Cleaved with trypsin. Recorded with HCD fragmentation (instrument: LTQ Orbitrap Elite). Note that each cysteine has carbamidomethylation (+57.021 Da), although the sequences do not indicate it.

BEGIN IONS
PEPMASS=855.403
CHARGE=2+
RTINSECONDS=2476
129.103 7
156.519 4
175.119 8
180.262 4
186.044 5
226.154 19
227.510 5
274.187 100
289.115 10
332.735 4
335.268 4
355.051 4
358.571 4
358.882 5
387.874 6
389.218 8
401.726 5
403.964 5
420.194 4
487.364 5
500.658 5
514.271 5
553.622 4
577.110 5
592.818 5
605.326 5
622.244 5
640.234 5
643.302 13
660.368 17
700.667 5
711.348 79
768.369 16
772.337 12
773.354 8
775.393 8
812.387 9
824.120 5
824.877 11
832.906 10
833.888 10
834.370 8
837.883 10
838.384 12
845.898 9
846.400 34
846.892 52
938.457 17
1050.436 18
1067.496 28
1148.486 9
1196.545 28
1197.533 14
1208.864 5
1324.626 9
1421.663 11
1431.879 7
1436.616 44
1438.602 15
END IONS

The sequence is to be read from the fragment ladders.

The precursor, m/z 855.403 with charge state 2+, has neutral mass 1708.791 Da.

y ladder, read from the C-terminal end, beginning with water plus a proton (19.018):
y1 175.119: +156.101 = R
y2 274.187: +99.068 = V
y3 389.218: +115.031 = D
y(n) 660.368: +271.150 = a gap of unknown composition
y(n) 775.393: +115.025 = D
y(n) 938.457: +163.064 = Y
y(n) 1067.496: +129.039 = E
y(n) 1196.545: +129.049 = E
y(n) 1324.626: +128.081 = K
Gap from the last y ion to MH+: 385.17 = a gap of unknown composition

From the N-terminus, the b series, with one proton (1.007) as its origin:
b(n) 289.115: +288.108 = a gap, perhaps C(+57.02) + K, or C(+57.02) + Q
b(n) 643.302: +354.187 = a gap of unknown composition
b(n) 772.337: +129.035 = E
b(n) 1050.436: +278.099 = a gap, perhaps D + Y, or F + M
b(n) 1436.616: +386.180 = a gap of unknown composition
How far from the last b ion to MH+ minus water? 255.17 = a gap, perhaps R + V

Between the cleavages of b 289.115 and y 1324.626, by the precursor mass: 97.07 = P

Reading, N- to C-terminus: [288.108]PKEEYD[271.150]DVR (unresolved stretches are given as masses).

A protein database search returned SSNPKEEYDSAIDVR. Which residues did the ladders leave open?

SSN weighs 288.107, for the gap of 288.108.
SAI weighs 271.153, for the gap of 271.150.
The peptide's calculated mass is 1708.790 Da.

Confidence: 99%
Peak identities: y1 = 175.119, y2 = 274.187, y3 = 389.218, y6 = 660.368, y7 = 775.393, y8 = 938.457, y9 = 1067.496, y10 = 1196.545, y11 = 1324.626, y12^2 = 711.348, y13^2 = 768.369, b3 = 289.115, b6 = 643.302, b7 = 772.337, b9 = 1050.436, b13 = 1436.616, precursor-18^2 = 846.400, precursor-17^2 = 846.892, internal-PK = 226.154